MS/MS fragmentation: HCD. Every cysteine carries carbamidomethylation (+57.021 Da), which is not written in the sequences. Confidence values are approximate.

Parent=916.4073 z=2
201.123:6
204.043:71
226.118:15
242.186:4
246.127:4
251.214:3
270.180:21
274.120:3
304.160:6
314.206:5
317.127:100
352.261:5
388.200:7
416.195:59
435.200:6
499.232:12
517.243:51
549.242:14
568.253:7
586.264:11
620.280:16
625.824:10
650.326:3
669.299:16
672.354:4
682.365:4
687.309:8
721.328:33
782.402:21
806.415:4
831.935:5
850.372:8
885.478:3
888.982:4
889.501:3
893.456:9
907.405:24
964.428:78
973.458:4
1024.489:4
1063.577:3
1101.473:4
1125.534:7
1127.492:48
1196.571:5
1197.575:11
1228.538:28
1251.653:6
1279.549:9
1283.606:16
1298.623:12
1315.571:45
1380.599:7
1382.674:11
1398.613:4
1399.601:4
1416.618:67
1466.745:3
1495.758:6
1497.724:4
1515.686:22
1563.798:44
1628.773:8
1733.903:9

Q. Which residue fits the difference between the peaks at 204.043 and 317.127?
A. The residue mass of leucine or isoleucine (L/I) is 113.084, which matches the gap of 113.084.

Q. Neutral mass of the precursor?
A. Result 1830.800 Da; calc: (m/z − 1.00728) × 2.

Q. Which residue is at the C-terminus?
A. Arginine, symbol R.

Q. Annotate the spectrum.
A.
| m/z | ion |
|---|---|
| 304.16 | y2 |
| 435.20 | y3 |
| 549.24 | y4 |
| 620.28 | y5 |
| 721.33 | y6 |
| 907.41 | y7 |
| 964.43 | y8 |
| 1127.49 | y9 |
| 1228.54 | y10 |
| 1315.57 | y11 |
| 1416.62 | y12 |
| 1515.69 | y13 |
| 1628.77 | y14 |
| 204.04 | b1 |
| 317.13 | b2 |
| 416.20 | b3 |
| 517.24 | b4 |
| 1398.61 | y12-H2O |
| 1399.60 | y12-NH3 |
| 499.23 | b4-H2O |
| 586.26 | b5-H2O |
| 687.31 | b6-H2O |
| 850.37 | b7-H2O |
| 388.20 | a3 |
| 201.12 | int. VT |
| 314.21 | int. IVT |

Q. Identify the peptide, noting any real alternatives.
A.
1. [Carbamyl]-CIVTSTYGWTANMER: 0.99